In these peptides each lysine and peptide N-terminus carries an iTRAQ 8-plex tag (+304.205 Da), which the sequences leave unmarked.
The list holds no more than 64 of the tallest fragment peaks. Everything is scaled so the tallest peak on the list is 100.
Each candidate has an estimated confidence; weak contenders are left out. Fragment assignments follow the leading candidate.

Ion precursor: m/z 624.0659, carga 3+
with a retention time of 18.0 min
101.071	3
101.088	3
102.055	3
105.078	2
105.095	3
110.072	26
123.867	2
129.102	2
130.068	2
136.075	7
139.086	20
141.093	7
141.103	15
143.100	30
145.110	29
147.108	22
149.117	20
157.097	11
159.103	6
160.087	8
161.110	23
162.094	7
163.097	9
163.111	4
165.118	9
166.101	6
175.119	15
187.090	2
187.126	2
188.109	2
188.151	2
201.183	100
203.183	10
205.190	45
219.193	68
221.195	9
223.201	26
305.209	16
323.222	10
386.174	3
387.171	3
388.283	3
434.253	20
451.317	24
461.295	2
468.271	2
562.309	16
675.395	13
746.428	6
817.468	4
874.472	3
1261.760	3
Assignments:
451.317: y1+
434.253: b1+
562.309: b2+
675.395: b3+
746.428: b4+
817.468: b5+
101.071: immonium Q
102.055: immonium E
305.209: cleaved tag
ID: EQLAAGLKK (confidence 0.90)
Mods: only the fixed ones
Elemental formula: C63[13C]21H148N21[15N]3O22
Theoretical neutral mass: 1869.1816 Da
Precursor mass error: -3.0 ppm
Matched intensity: 15%
Bonds covered: 6 of 8
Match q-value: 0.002
Protein: Aspartate aminotransferase (A0A3Q1GDW7)
Species: Acanthochromis polyacanthus
Measured neutral mass: 1869.176 Da
Order not fixed by the main ion series: G6-K8

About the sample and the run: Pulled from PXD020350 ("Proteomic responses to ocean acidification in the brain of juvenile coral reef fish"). Sampled organism(s): Acanthochromis polyacanthus. The protein sample was treated with trypsin for digestion. MS used: Q Exactive HF.